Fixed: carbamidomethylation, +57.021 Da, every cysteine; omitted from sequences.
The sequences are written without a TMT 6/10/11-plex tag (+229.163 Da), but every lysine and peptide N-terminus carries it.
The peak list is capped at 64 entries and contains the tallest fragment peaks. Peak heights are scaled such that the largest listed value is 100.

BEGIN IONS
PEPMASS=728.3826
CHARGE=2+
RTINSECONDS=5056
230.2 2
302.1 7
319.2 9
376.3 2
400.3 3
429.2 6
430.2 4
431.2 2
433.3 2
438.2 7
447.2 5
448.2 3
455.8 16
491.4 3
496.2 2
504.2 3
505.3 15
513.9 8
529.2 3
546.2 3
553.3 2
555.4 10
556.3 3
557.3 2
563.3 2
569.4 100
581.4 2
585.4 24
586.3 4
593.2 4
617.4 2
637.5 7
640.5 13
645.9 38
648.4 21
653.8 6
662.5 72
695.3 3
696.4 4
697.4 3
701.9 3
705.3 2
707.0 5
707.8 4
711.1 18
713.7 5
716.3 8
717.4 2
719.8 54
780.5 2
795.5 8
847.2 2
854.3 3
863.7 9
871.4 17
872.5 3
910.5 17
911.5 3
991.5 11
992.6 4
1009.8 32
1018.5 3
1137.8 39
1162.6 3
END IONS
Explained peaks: 319.2 -> y2, 447.2 -> y3, 546.2 -> y4, 871.4 -> y7, 1018.5 -> y8, 438.2 -> b2, 585.4 -> b3, 795.5 -> b5, 910.5 -> b6, 455.8 -> b6^2, 505.3 -> b7^2, 1137.8 -> b8, 662.5 -> b9^2, 302.1 -> y2-NH3, 429.2 -> y3-H2O, 529.2 -> y4-NH3, 991.5 -> b7-H2O, 569.4 -> b8^2 or y9-H2O^2, 719.8 -> parent-H2O^2, 586.3 -> b3 iso1, 872.5 -> y7 iso1, 911.5 -> b6 iso1, 992.6 -> b7-H2O iso1
Candidate: AHFPLDVQWN
Reliability: 0.99
Molecular formula: C66[13C]4H99N16[15N]O17
Monoisotopic mass: 1454.7509 Da
Matched intensity: 63%
Bonds covered: 7 of 9
From protein: Lysosomal alpha-glucosidase (GAA, P10253)
Species: Homo sapiens
Neutral mass: 1454.751 Da
Cleavage: one end was not made by the enzyme
Residues the ladder does not order: A1-H2, P4-L5

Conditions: The analysed material came from Homo sapiens. Exploratory study of the host proteome in bronchoalveolar lavage fluid supernatant from tuberculosis patients, comparing active pretreatment TB cases with clinically cured patients at the end of standard 6-month therapy (one of whom later relapsed). All ten patient samples were multiplexed in a single TMT 10-plex set and fractionated into 10 fractions before LC-MS. Sample details: material: bronchoalveolar lavage fluid supernatant; mixed groups: active TB pretreatment and end of treatment in one TMT set; extract: albumin and IgG depleted, C18 StageTip fractionated peptides; fraction: fraction 5. The digestion used trypsin. How were the spectra acquired? On Orbitrap Fusion Lumos, using CID. Expect fragment mass errors of up to 0.5 m/z.